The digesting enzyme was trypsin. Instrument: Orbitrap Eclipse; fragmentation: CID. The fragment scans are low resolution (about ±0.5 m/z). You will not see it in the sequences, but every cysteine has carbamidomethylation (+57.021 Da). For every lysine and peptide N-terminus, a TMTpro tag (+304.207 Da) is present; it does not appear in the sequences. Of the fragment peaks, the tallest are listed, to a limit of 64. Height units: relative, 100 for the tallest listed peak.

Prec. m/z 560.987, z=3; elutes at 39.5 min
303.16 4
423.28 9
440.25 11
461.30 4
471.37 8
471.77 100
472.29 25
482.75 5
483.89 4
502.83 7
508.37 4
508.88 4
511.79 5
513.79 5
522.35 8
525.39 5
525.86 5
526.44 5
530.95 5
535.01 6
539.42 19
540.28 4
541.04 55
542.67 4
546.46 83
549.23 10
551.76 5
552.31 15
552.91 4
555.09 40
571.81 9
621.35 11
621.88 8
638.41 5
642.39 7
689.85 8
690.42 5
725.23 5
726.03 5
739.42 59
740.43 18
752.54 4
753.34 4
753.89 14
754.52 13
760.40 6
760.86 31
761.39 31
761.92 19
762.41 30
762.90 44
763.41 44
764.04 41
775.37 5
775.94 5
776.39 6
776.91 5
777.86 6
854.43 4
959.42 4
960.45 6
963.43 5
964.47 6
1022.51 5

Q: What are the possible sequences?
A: RPTPADTVVHAGR
Confidence: 99%
Other candidates: -

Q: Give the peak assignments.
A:
303.16	y3
440.25	y4
539.42	y5
638.41	y6
739.42	y7
854.43	y8
1022.51	y10
511.79	y10 2+
461.30	b1
471.77	b6 2+
571.81	b8 2+
689.85	b10 2+
753.89	b12 2+
423.28	y4-NH3
642.39	b3-NH3
621.35	b9 2+ or y6-NH3
555.09	precursor-H2O 3+
740.43	y7 iso1

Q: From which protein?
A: TolB protein (KY5_0227c, A0A291Q171), residues 638 to 650.

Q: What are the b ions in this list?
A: b1, b6, b8, b10 and b12.

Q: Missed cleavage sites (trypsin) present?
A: None present.

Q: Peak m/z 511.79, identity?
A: The signal at m/z 511.79 is annotated y10 2+: the last 10 residues (PADTVVHAGR), charge 2+.